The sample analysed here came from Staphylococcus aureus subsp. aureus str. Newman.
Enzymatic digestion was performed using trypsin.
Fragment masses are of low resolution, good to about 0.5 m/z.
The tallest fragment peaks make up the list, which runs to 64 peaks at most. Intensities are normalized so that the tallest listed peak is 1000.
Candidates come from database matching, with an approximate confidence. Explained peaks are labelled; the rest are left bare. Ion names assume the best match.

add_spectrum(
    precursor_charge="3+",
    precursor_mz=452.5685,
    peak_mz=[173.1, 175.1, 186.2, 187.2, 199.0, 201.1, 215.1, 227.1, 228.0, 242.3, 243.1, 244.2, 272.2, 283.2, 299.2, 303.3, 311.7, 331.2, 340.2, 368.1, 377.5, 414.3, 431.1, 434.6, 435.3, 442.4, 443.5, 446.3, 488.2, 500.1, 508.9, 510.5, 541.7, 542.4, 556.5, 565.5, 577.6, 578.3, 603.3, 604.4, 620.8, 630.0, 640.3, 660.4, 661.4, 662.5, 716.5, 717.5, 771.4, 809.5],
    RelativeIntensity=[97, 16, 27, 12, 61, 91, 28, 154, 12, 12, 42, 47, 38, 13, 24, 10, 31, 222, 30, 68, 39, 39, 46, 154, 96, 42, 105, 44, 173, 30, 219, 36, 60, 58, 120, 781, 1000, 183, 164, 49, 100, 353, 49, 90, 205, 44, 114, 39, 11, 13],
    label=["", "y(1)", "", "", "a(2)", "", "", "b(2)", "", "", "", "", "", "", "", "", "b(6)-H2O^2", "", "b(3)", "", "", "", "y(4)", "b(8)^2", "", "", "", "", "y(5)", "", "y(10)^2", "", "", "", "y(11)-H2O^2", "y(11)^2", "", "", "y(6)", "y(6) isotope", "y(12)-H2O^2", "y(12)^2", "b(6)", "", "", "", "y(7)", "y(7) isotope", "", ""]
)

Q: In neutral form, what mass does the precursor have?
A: 1354.684 Da, where the mass equals 3 times (m/z − 1.00728).

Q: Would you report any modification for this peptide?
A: The answer is no.

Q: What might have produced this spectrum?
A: PEIDGKLDGGAQR (confidence 99%)

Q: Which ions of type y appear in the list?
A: y1, y4, y5, y6, y7, y10, y11 and y12.